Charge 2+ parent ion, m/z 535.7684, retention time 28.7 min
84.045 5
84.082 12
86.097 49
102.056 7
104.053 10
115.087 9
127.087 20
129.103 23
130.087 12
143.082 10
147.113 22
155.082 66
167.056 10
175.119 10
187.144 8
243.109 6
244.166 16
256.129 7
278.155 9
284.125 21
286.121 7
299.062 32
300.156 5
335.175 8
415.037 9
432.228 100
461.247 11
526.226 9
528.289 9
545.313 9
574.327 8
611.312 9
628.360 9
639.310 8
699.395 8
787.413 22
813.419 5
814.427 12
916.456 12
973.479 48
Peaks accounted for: 432.23 [y4] | 155.08 [b2] | 86.10 [immonium L/I] | 973.48 [y10] | 129.10 [y1-H2O] | 787.41 [y8] | 147.11 [y1] | 284.13 [b3] | 127.09 [a2] | 916.46 [y9] | 130.09 [y1-NH3] | 84.08 [immonium K-NH3] | 104.05 [immonium M] | 526.23 [b6] | 545.31 [y5] | 528.29 [y5-NH3] | 611.31 [a7] | 278.16 [y2] | 639.31 [b7] | 335.18 [y3] | 256.13 [a3] | 102.06 [immonium E] | 286.12 [internal PGM] | 243.11 [internal GGQ] | 84.05 [immonium E-H2O]
Top hit: PGEGGQLPGMK [99%]
PTMs: none
Theoretical neutral mass: 1069.5226 Da
Backbone bonds with an ion: 8 of 10
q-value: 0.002
Protein: Glutamate synthase [NADPH] large chain (Pden_0488, A1AZA6)
Protein positions: 971-981
Protein's organism: Paracoccus denitrificans
Precursor neutral mass: 1069.522 Da

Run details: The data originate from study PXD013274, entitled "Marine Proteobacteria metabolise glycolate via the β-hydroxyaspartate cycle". The sample analysed here came from Paracoccus denitrificans PD1222. Conditions of this sample: strain: PD1222; material: cells; time: mid-exponential phase; extract: SDS lysate, tryptic peptides (SP3). Digested with trypsin. Data acquired on Q Exactive.